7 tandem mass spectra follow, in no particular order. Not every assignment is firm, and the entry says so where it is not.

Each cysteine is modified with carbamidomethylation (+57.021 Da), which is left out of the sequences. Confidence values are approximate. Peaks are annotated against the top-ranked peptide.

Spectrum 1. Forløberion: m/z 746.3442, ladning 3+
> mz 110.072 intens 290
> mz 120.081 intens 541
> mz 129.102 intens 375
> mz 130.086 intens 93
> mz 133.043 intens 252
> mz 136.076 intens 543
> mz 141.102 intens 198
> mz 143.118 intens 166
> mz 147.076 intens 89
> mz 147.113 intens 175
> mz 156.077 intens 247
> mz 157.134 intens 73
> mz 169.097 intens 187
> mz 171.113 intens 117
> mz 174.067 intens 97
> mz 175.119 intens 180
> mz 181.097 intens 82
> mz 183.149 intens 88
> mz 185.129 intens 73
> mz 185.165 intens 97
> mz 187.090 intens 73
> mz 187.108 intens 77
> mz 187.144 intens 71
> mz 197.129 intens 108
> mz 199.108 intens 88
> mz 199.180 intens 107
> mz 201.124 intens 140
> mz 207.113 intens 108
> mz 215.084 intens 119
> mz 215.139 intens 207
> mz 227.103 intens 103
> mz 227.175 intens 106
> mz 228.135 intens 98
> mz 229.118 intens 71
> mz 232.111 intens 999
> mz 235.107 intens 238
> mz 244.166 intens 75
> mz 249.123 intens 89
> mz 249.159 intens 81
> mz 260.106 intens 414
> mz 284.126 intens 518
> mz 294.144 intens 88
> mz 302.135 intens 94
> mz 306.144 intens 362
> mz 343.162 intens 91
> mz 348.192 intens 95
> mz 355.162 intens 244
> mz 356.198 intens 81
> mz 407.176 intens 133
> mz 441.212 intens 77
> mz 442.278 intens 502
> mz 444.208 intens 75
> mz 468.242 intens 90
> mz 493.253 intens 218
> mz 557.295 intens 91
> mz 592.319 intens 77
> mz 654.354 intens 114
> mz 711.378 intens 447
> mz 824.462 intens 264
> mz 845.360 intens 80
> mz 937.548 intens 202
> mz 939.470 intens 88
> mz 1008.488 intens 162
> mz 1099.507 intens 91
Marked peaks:
232.11  a2
136.08  Imm-Y
120.08  Imm-F
284.13  int PAD
260.11  b2
110.07  Imm-H
133.04  a1
156.08  y1
355.16  int PADA
493.25  y4
407.18  b3
348.19  int VFT
1099.51  y9
468.24  int PADAL
939.47  y8
356.20  y3
592.32  y5
Best match: CVFTPADALYCAEFVHTVH, probability 0.90
PTMs: only the fixed ones | Monoisotopic mass: 2236.0081 Da | Intensity explained: 42% | From protein: THO complex subunit 2 (LOC118263305, A0A9R0CW04) | Protein's organism: Spodoptera frugiperda

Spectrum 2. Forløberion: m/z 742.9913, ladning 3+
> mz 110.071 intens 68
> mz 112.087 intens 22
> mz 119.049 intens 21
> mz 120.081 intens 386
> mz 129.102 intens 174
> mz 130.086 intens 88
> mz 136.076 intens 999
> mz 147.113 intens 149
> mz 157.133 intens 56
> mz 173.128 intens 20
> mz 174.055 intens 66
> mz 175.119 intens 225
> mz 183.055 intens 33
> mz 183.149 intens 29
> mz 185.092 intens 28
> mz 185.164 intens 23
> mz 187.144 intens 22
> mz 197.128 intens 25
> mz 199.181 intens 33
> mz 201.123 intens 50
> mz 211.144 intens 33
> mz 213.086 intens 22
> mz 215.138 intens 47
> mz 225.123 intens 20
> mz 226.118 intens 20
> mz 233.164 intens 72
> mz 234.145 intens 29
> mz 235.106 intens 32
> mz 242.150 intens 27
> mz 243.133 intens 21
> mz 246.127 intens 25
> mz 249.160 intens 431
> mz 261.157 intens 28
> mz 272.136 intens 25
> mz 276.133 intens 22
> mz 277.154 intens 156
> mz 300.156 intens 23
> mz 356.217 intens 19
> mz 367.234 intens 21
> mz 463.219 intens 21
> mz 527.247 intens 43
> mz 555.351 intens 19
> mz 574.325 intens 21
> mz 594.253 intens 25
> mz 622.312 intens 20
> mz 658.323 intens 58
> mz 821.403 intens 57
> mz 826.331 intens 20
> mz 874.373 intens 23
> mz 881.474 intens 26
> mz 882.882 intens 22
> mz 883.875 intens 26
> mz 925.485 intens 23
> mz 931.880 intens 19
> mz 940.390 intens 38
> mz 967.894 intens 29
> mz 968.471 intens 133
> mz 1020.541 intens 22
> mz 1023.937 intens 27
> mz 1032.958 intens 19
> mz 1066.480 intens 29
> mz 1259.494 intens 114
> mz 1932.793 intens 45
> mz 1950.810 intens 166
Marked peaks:
136.08  Imm-Y
249.16  a2
120.08  Imm-F
175.12  y1
1950.81  y15
277.15  b2
968.47  y7
1259.49  b10
821.40  y6
1932.79  y15-H2O
940.39  y14^2+
1066.48  y8-NH3
1023.94  y16-NH3^2+
272.14  y2-NH3
874.37  y13-NH3^2+
300.16  int LAD
882.88  y13^2+
112.09  Imm-R-NH3
276.13  int QF
463.22  b4
826.33  y12^2+
622.31  y4
931.88  y14-NH3^2+
Best match: YLADILEQCDFAQFWNR with a calcium ion in place of two protons (+37.947 Da) (unlocalised), probability 0.90

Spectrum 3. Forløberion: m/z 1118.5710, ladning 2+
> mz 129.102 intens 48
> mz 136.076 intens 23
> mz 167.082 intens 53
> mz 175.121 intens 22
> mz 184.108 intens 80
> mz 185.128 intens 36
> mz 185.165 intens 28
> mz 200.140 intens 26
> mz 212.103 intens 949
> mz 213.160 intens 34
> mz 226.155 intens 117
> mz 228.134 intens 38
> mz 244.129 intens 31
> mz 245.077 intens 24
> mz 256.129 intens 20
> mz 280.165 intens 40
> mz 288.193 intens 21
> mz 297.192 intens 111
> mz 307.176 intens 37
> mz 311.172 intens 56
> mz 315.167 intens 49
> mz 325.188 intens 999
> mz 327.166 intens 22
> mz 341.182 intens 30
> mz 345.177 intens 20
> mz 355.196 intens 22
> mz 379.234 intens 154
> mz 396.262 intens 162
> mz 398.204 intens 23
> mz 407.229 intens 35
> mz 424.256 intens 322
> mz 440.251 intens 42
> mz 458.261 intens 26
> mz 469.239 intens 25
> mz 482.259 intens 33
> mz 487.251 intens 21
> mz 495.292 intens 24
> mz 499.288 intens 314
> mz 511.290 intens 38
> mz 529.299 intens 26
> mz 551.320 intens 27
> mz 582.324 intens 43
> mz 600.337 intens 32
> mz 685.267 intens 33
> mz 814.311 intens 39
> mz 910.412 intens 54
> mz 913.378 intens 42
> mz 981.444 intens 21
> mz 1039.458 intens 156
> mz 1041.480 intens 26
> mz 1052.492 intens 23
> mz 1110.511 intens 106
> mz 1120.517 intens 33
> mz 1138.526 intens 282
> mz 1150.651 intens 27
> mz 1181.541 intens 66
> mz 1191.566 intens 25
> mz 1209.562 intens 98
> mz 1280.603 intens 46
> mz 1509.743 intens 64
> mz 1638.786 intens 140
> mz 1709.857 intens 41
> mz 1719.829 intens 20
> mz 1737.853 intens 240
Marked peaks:
499.29  y5
1737.85  b17
1638.79  b16
1509.74  b15
582.32  b7-H2O
440.25  b5-H2O
1709.86  a17
511.29  b6-H2O
185.13  b2
482.26  y5-NH3
600.34  b7
341.18  b4-H2O
1150.65  b12
529.30  b6
458.26  b5
288.19  y3
Best match: LASSVAAPKPLDEDDEVPNLVG, probability 0.90
PTMs: none | Monoisotopic mass: 2235.1271 Da | Intensity explained: 20%

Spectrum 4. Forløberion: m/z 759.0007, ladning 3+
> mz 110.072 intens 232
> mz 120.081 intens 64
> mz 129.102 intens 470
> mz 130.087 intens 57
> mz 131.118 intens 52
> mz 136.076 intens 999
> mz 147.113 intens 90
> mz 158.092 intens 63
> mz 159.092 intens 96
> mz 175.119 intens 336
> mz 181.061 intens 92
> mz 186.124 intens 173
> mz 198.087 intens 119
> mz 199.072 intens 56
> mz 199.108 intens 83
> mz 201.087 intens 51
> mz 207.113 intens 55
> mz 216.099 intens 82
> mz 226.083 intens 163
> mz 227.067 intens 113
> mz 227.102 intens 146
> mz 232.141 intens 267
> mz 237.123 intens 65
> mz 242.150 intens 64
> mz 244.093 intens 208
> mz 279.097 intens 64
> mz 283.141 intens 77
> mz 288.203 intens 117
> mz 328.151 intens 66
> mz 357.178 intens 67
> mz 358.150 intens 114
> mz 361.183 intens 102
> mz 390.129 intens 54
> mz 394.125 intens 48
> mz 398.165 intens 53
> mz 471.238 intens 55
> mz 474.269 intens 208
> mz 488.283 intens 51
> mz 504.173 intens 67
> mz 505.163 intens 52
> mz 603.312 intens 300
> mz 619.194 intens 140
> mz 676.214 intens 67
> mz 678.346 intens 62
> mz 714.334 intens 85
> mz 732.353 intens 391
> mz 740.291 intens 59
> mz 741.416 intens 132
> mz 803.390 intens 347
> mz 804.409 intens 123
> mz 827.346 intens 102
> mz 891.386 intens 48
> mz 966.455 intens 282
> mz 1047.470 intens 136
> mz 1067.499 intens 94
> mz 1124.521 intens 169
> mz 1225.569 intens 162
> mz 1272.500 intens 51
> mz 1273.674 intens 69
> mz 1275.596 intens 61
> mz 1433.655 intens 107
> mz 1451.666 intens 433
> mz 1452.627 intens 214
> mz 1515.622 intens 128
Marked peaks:
136.08  Imm-Y
1451.67  y13
732.35  y6
803.39  y7
175.12  y1
603.31  y5
966.46  y8
232.14  y2
244.09  b2
474.27  y4
186.12  int GK
1124.52  y10
226.08  b2-H2O
1225.57  y11
227.10  int PE
619.19  b5-H2O
227.07  b2-NH3
1433.66  y13-H2O
361.18  y3
1067.50  y9
199.11  int PE-CO
216.10  a2
676.21  b6-H2O
504.17  b4-H2O
328.15  int PET
279.10  int DY
158.09  y1-NH3
390.13  b3-NH3
201.09  int AE
394.13  int DYD
Best match: QDYDDGKPETGTYAEELEGR isolated at M+2, probability 0.99
PTMs: none | Monoisotopic mass: 2271.9768 Da | Intensity explained: 63%

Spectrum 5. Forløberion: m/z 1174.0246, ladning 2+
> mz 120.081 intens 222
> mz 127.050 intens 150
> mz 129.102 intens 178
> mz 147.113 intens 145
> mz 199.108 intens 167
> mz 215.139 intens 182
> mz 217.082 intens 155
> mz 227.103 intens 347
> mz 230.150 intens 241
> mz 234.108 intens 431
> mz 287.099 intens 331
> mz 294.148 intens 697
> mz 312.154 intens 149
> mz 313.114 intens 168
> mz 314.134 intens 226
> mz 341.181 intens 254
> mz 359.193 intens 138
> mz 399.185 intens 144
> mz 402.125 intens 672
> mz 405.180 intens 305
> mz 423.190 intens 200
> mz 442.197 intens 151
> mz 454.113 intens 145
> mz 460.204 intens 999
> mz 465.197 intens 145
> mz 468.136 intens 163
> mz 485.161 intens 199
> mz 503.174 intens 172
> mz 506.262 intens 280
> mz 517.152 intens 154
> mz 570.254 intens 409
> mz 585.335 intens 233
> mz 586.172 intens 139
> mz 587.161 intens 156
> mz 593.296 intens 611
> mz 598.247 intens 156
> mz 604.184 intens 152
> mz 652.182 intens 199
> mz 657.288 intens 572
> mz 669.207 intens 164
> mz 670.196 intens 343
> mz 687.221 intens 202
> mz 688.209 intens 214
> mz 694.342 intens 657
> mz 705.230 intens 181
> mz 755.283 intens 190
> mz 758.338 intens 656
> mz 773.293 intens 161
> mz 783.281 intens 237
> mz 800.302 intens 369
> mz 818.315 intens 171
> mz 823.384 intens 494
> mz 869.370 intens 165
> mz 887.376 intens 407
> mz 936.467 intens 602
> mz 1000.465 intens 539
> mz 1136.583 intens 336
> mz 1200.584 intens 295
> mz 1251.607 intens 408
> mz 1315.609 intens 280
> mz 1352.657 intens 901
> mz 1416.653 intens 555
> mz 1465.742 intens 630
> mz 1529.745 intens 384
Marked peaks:
1352.66  y12-CH4SO
294.15  y2
402.13  int DN[Deamidated]GN
694.34  y6-CH4SO
758.34  y6
1465.74  y13-CH4SO
593.30  y5-CH4SO
936.47  y8-CH4SO
657.29  y5
1416.65  y12
1000.47  y8
823.38  y7-CH4SO
570.25  y4
1251.61  y11-CH4SO
887.38  y7
1529.75  y13
800.30  b8-H2O
1136.58  y10-CH4SO
287.10  int N[Deamidated]GN
405.18  y3-H2O
1200.58  y10
506.26  y4-CH4SO
1315.61  y11
230.15  y2-CH4SO
120.08  Imm-F
688.21  b7-NH3
687.22  b7-H2O
423.19  y3
705.23  b7
129.10  y1-H2O
818.32  b8
869.37  y7-H2O
587.16  b6-NH3
604.18  b6
465.20  int ETSF
147.11  y1
586.17  b6-H2O
359.19  y3-CH4SO
Best match: SDN[Deamidated]GNDTLLTDSILETSFEM[Oxidation]K, probability 0.80; else SDNGN[Deamidated]DTLLTDSILETSFEM[Oxidation]K, probability 0.10
These differ only in where the modification sits.

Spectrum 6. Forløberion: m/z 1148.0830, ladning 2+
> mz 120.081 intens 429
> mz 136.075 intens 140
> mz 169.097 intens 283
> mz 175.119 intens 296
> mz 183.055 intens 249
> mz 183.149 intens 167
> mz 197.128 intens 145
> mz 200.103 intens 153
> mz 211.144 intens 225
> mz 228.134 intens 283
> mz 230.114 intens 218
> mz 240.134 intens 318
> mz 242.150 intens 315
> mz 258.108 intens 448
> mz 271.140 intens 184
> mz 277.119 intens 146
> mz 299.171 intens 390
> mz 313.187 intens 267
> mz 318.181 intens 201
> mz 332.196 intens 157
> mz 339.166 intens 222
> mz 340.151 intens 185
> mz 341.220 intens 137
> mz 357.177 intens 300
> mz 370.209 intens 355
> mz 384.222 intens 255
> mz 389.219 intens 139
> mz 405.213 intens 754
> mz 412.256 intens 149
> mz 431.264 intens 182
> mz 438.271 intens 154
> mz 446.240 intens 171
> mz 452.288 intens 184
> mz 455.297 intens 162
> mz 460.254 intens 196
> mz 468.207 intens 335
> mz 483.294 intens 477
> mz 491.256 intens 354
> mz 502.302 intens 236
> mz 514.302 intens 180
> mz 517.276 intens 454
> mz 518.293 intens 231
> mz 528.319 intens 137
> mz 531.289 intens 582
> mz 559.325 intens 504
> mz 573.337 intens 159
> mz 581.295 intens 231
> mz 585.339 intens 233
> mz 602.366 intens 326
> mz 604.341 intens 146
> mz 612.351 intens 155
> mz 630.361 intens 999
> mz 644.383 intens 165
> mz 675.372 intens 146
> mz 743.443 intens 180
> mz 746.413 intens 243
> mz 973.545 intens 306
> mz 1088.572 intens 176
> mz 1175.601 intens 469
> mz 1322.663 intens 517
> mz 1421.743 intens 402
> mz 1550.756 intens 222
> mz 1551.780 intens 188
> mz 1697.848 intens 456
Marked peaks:
1322.66  y12
1175.60  y11
1697.85  y15
258.11  b2
120.08  Imm-F
1421.74  y13
299.17  int QVA
370.21  int QVAA
491.26  y4
468.21  b4-NH3
242.15  int VAA
973.55  y9
357.18  b3
175.12  y1
746.41  y7
581.30  b5-NH3
339.17  b3-H2O
230.11  a2
340.15  b3-NH3
1088.57  y10
604.34  y5
675.37  y6
389.22  int QLF
341.22  int VQL
Best match: QEVQLFEVFSDQVAAITQSR, probability 0.99
PTMs: none | Monoisotopic mass: 2294.1543 Da | Intensity explained: 41%

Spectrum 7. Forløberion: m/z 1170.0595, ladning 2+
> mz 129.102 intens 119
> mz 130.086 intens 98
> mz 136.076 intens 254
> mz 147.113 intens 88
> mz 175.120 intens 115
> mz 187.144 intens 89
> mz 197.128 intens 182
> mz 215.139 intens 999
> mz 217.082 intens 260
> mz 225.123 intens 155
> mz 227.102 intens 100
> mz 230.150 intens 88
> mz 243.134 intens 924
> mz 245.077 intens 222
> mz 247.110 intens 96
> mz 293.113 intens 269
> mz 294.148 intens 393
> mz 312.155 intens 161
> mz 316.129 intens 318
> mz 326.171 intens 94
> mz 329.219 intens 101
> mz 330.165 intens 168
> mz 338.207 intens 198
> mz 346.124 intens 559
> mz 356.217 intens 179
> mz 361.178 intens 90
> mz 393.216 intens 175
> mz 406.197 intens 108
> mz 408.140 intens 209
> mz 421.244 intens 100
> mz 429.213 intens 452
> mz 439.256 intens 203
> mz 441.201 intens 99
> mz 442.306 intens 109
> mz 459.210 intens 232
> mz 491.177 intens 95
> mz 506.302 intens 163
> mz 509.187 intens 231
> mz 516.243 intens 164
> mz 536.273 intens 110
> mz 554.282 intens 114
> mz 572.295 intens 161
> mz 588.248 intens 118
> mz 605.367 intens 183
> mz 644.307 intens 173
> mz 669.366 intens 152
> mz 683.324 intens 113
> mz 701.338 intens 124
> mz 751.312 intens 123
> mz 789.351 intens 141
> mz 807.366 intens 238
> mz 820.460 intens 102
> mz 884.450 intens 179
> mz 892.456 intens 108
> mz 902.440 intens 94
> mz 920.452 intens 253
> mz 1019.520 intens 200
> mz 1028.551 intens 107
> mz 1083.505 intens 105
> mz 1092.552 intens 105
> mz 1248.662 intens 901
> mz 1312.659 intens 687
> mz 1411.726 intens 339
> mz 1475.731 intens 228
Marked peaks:
215.14  a2
243.13  b2
1248.66  y10-CH4SO
1312.66  y10
346.12  int TDE
429.21  int PW[Dioxidation]L
294.15  y2
1411.73  y11-CH4SO
316.13  int PW[Dioxidation]
293.11  int EY
217.08  int TD
136.08  Imm-Y
807.37  int PW[Dioxidation]LSQY
459.21  int ITDE
509.19  int TDEY
1475.73  y11
245.08  int DE
408.14  int DEY
439.26  b4-H2O
338.21  b3-H2O
605.37  y5-CH4SO
884.45  y7
356.22  b3
393.22  y3
644.31  int PW[Dioxidation]LSQ
330.17  int ITD
516.24  int PW[Dioxidation]LS
506.30  y4
312.16  int ITD-H2O
572.30  b5
225.12  b2-H2O
669.37  y5
701.34  b6
129.10  y1-H2O
554.28  b5-H2O
683.32  b6-H2O
442.31  y4-CH4SO
820.46  y7-CH4SO
329.22  y3-CH4SO
130.09  y1-NH3
247.11  int VM[Oxidation]
147.11  y1
230.15  y2-CH4SO
Best match: EIITDEYYPW[Dioxidation]LSQYLVM[Oxidation]K, probability 0.85
PTMs: dioxidation on W10 and oxidation on M17 | Monoisotopic mass: 2338.1079 Da | Intensity explained: 82%

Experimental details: Species in the dataset: Spodoptera frugiperda and Trichoplusia ni. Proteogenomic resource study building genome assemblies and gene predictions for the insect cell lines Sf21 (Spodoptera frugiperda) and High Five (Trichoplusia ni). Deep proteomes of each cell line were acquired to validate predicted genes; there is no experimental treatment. Enzymatic digestion was performed using trypsin. Where isotope peaks gave a fragment's charge, it was converted to its singly charged m/z.